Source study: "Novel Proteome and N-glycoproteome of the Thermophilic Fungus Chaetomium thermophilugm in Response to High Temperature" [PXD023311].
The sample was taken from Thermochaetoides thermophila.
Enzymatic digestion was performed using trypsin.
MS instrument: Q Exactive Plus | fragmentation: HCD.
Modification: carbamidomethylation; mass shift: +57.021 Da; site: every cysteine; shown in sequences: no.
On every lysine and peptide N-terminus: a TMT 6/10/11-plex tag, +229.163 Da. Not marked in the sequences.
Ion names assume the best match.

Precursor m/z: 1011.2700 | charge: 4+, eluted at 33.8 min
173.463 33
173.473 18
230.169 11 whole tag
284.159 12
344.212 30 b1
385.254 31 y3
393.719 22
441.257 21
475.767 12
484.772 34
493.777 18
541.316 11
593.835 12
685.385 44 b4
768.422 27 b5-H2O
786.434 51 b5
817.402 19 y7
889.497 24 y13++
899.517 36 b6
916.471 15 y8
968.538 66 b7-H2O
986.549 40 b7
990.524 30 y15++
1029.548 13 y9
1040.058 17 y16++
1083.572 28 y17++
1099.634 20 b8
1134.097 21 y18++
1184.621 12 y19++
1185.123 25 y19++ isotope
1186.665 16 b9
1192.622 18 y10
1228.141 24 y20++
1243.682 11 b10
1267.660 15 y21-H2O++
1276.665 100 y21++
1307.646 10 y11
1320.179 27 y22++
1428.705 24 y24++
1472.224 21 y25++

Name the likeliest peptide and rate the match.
{"NPPFTLSLSGCSPSTTSVSDLKDYIVSETDLPR": "99%"}